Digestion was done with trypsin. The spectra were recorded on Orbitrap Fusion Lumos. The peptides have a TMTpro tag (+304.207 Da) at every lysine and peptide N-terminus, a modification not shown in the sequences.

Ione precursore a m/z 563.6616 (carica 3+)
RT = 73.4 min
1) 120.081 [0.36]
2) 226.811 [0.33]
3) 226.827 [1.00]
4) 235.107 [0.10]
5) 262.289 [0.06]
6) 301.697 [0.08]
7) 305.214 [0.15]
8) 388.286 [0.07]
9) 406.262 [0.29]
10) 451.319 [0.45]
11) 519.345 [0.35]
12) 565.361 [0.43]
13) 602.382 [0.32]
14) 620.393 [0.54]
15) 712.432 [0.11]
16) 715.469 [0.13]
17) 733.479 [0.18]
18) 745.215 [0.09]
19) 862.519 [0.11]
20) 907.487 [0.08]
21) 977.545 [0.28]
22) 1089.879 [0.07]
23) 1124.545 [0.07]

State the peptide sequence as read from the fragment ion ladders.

Converting the precursor at m/z 563.6616 (3+) to neutral mass gives 1687.963 Da.

y ladder, starting at 19.018 for water plus a proton, read from the C-terminus:
y1 451.319: +432.301 = K(+304.21)
y2 565.361: +114.042 = N
y3 712.432: +147.071 = F
Delta mass, final y ion to intact peptide (MH+): 976.54 = a gap that this step does not resolve

b ladder from the N-terminus, baseline proton = 1.007:
b1 406.262: +405.255 = T with the terminal +304.21
b2 519.345: +113.083 = L/I
b3 620.393: +101.048 = T
b4 733.479: +113.086 = L/I
b5 862.519: +129.040 = E
b6 977.545: +115.026 = D
MH+ less water exceeds the last b ion by 693.41, corresponding to a gap that this step does not resolve

Record: peptide TITLEDFNK, matched; mass 1687.964 Da, calculated. Note that the steps do not separate L from I.

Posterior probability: 99%
Explained peaks:
- imm(F), 120.081
- intact tag, 305.214
- b1, 406.262
- y1, 451.319
- b2, 519.345
- y2, 565.361
- b3-18, 602.382
- b3, 620.393
- y3, 712.432
- b4-18, 715.469
- b4, 733.479
- b5, 862.519
- b6, 977.545